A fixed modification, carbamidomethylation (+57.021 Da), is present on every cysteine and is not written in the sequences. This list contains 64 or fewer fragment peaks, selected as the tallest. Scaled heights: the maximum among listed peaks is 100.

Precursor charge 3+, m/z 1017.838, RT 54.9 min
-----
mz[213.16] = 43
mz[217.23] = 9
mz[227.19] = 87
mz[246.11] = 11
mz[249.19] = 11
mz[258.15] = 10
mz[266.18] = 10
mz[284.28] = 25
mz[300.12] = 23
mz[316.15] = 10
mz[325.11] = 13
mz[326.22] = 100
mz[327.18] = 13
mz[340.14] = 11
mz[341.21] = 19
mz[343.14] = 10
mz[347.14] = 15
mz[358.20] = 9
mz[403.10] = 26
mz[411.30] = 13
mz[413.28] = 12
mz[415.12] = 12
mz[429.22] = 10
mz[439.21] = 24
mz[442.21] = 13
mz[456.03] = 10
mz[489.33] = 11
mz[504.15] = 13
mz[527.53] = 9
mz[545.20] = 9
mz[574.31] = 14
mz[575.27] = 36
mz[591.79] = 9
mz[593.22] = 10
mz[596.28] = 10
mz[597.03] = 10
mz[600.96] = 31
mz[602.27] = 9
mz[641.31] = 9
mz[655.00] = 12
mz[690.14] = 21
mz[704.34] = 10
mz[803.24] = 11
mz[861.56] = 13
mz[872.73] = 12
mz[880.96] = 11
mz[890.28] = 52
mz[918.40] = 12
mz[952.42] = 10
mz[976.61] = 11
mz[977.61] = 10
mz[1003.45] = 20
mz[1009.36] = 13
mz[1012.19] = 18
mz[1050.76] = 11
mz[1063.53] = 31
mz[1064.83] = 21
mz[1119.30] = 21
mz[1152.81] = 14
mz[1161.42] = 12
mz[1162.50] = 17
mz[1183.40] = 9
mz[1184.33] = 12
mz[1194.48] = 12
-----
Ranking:
1) LGELCLEHGVTVVSDEIHSDLMLYGHK 99%
Calculated monoisotopic mass: 3050.4841 Da | Share of listed intensity explained: 25% | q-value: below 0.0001 | Source protein: Cystathionine beta-lyase PatB (patB, Q08432) | Residues: 185-211 | Observed mass: 3050.492 Da
Fragment ions:
| m/z | ion |
|---|---|
| 284.28 | y2+ |
| 341.21 | y3+ |
| 504.15 | y4+ |
| 861.56 | y7+ |
| 976.61 | y8+ |
| 1063.53 | y9+ |
| 600.96 | y10++ |
| 872.73 | y15++ |
| 1050.76 | y19++ |
| 1119.30 | y20++ |
| 300.12 | b3+ |
| 413.28 | b4+ |
| 952.42 | b8+ |
| 655.00 | b12++ |
| 704.34 | b13++ |
| 1152.81 | b21++ |
| 266.18 | y2-H2O+ |

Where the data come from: Organism: Bacillus subtilis subsp. subtilis NCIB 3610 = ATCC 6051 = DSM 10. The sample: strain: NCIB 3610; material: pellicle biofilm cells; time: 28 h. The proteins were cleaved with trypsin. The fragmentation method was HCD. Expect fragment mass errors of up to 0.5 m/z.